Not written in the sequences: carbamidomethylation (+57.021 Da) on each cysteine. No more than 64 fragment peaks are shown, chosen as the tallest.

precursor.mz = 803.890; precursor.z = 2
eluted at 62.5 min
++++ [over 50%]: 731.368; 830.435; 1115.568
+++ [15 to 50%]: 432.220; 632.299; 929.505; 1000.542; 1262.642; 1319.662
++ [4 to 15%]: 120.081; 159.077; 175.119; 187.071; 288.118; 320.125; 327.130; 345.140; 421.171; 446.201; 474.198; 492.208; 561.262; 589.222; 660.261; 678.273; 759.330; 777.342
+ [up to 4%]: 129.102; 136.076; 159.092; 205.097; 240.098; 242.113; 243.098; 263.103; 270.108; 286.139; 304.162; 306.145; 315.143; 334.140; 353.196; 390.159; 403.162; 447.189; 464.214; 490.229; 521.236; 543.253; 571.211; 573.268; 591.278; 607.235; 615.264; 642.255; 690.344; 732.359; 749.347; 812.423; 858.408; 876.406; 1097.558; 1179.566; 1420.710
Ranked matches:
* DATGFDAVVVAEGAER: very high
Calculated monoisotopic mass: 1605.7635 Da
Matched intensity: 90%
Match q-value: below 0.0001
Protein: Catalase (SMACR_06468, A0A8S8ZN54)
Position in protein: 618-633
Organism: Sordaria macrospora
Measured neutral mass: 1605.765 Da
Residues whose order the peaks leave open: D1-A2, G13-A14
Peak identities: y8 at 830.435, y11 at 1115.568, y7 at 731.368, y9 at 929.505, y10 at 1000.542, y6 at 632.299, y13 at 1319.662, y4 at 432.220, y12 at 1262.642, y5 at 561.262, b4-H2O at 327.130, b2 at 187.071, int TGFD at 421.171, b5 at 492.208, b7 at 678.273, b5-H2O at 474.198, y1 at 175.119, a2 at 159.077, b8 at 777.342, b7-H2O at 660.261, Imm-F at 120.081, b3 at 288.118, b8-H2O at 759.330, b6-H2O at 589.222, b4 at 345.140, int GFD at 320.125, a5 at 464.214, b3-H2O at 270.108, b9 at 876.406, y14 at 1420.710, b6 at 607.235, int DAV at 286.139, y11-H2O at 1097.558, int FD at 263.103, a8 at 749.347, y8-H2O at 812.423, int TGF at 306.145, y5-H2O at 543.253, int FDA at 334.140, y2 at 304.162, int GF at 205.097

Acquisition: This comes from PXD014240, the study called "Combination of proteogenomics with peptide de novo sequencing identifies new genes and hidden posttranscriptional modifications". Taxon: Sordaria macrospora. Recorded for this sample: strain: R19027 (wild type); genotype: wild type; genome: PRJNA391581; material: mycelium; time: 7 days; medium: BMM liquid medium; method: trypsin digestion, pH 8. Digestion protease: trypsin.